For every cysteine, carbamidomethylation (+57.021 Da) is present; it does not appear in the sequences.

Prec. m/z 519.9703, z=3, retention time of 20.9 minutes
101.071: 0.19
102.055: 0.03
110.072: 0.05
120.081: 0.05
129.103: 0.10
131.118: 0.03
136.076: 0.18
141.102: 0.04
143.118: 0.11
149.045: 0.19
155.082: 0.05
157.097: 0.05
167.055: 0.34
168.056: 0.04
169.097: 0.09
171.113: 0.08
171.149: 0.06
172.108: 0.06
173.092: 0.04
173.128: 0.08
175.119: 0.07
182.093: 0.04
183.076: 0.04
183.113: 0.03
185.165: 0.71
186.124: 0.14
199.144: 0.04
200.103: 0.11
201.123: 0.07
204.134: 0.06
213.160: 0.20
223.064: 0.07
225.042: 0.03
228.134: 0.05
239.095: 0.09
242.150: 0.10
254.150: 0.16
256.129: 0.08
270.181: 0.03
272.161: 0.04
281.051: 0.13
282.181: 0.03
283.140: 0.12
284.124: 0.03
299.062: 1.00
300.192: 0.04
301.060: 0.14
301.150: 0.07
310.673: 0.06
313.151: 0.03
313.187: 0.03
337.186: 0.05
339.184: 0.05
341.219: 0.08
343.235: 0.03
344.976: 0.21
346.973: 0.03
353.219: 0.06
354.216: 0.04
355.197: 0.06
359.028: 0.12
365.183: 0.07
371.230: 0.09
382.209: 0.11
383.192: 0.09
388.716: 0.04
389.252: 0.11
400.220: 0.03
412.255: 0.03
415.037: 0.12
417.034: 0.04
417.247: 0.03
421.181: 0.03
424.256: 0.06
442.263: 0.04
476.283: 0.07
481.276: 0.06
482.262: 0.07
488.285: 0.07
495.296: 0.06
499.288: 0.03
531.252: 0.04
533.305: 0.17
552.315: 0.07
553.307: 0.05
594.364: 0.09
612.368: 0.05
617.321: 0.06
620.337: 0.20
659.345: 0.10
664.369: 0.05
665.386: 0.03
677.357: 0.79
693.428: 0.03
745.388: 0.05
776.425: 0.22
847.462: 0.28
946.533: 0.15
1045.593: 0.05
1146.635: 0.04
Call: VLQATVVAVGSGSKGKG (99%)
Modifications: none | Molecular formula: C67H120N20O22 | Mass error: +0.3 ppm | Taxon: Homo sapiens | Measured neutral mass: 1556.889 Da | Order not shown by the fragments: V1-L2, K14-G15, K16-G17
Assigned peaks:
mz,ion
101.071,imm. Q
185.165,a2
186.124,y2-H2O
204.134,y2
213.160,b2
228.134,int(AVG)
254.150,int(ATV-H2O)
270.181,int(VVA)
272.161,int(ATV)
282.181,int(TVV-H2O)
283.140,int(QAT-H2O)
300.192,int(TVV)
301.150,int(QAT)
310.673,y7++
313.187,int(LQA)
339.184,y8++
341.219,b3
371.230,int(ATVV)
388.716,y9++
389.252,y4
400.220,int(QATV)
412.255,b4
476.283,y5
495.296,b5-H2O
533.305,y6
594.364,b6-H2O
612.368,b6
620.337,y7
659.345,y8-H2O
664.369,y15-H2O++
677.357,y8
693.428,b7-H2O
776.425,y9
847.462,y10
946.533,y11
1045.593,y12
1146.635,y13

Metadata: Taxonomy: Homo sapiens. Dissociation method: HCD.